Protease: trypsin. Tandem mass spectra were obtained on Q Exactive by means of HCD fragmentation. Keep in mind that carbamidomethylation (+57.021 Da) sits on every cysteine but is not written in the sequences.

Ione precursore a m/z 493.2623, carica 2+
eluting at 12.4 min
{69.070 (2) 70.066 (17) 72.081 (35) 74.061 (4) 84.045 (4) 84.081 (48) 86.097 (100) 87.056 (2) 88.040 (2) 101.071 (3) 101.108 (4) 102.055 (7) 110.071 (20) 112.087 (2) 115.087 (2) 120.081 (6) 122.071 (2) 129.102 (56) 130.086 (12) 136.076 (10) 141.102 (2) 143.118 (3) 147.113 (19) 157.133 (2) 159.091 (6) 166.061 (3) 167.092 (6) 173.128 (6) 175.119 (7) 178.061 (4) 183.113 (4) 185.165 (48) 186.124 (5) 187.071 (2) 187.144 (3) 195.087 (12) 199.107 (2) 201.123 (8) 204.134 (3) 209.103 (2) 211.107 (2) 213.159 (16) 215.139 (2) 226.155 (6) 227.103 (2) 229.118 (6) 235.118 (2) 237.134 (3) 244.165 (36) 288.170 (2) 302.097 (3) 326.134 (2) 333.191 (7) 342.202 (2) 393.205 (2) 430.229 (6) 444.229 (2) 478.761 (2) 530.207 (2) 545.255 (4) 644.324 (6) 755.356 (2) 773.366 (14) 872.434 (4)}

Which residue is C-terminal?
K, lysine.

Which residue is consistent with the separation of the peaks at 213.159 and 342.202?
The difference is 129.043, which corresponds to glutamate (E), residue mass 129.043.

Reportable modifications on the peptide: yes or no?
No modifications to list.

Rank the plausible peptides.
IVEVDGEPK
Estimated probability: 99%

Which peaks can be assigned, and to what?
86.097 [L/I immonium], 129.102 [y1-H2O], 84.081 [K-NH3 immonium], 185.165 [a2], 244.165 [y2], 72.081 [V immonium], 147.113 [y1], 70.066 [P immonium], 213.159 [b2], 773.366 [y7], 130.086 [y1-NH3], 201.123 [int(VE-CO)], 102.055 [E immonium], 430.229 [y4], 229.118 [int(VE)], 226.155 [y2-H2O], 644.324 [y6], 84.045 [E-H2O immonium], 872.434 [y8], 545.255 [y5], 101.108 [K immonium], 302.097 [int(DGE)], 755.356 [y7-H2O], 88.040 [D immonium], 211.107 [int(VE-H2O)], 342.202 [b3], 227.103 [int(EP)], 187.071 [int(GE)], 199.107 [int(EP-CO)]

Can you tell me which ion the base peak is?
For m/z 86.097, the assignment is L/I immonium: the immonium ion of leucine or isoleucine.

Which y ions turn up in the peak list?
y1, y2, y4, y5, y6, y7 and y8.

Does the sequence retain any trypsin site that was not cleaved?
Missed cleavages: none.